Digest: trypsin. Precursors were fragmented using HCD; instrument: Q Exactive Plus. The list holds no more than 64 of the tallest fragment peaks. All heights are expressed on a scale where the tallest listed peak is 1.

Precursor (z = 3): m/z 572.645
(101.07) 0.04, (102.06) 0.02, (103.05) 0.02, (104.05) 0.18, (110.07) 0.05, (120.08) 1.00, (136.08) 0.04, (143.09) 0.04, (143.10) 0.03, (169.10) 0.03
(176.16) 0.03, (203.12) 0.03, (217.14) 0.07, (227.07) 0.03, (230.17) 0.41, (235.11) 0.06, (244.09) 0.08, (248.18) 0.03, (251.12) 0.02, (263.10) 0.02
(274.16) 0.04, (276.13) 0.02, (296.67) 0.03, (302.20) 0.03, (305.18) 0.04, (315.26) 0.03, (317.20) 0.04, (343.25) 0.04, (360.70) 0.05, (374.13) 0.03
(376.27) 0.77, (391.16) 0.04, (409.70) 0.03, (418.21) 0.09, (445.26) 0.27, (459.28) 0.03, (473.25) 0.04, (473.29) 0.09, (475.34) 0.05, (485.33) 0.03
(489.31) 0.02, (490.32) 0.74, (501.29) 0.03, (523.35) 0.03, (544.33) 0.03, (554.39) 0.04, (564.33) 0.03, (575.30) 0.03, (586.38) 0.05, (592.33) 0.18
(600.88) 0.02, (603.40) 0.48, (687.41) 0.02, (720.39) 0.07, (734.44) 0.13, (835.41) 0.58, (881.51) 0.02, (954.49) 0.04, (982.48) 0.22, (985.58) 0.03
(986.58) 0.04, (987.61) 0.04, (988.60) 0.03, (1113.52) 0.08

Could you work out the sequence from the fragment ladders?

The precursor has m/z 572.645 and charge 3+, which gives a neutral mass of 1714.913 Da.

The y series goes from the C-terminus, and its starting value is water plus a proton (19.018):
y1 376.27: +357.25 = K(+229.16)
y2 490.32: +114.05 = N
y3 603.40: +113.08 = L/I
y4 734.44: +131.04 = M
y5 881.51: +147.07 = F
Last y -> MH+ (whole peptide): 834.41 = an open gap

b series from the N-terminal end, starting value H+ (1.007):
b1 317.20: +316.19 = S with the terminal +229.16
b2 445.26: +128.06 = Q
b3 592.33: +147.07 = F
b4 720.39: +128.06 = Q
b5 835.41: +115.02 = D
b6 982.48: +147.07 = F
b7 1113.52: +131.04 = M
From: last b ion; to: whole peptide (MH+ - H2O); difference: 584.39 = an open gap

Match: [+229.1629]-SQFQDFMLNK[+229.1629], calculated mass 1714.912 Da. The steps do not tell L from I, so the letters chosen there are not shown by the ladders.

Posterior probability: 0.99
Labelled peaks: 101.07 [immonium Q], 104.05 [immonium M], 120.08 [immonium F], 230.17 [tag ion], 235.11 [internal DF-CO], 244.09 [internal QD], 263.10 [internal DF], 276.13 [internal QF], 302.20 [y3++], 317.20 [b1+], 376.27 [y1+], 391.16 [internal FQD], 445.26 [b2+], 473.29 [y2-NH3+], 490.32 [y2+], 564.33 [a3+], 575.30 [b3-NH3+], 586.38 [y3-NH3+], 592.33 [b3+], 603.40 [y3+], 720.39 [b4+], 734.44 [y4+], 835.41 [b5+], 881.51 [y5+], 954.49 [a6+], 982.48 [b6+], 1113.52 [b7+]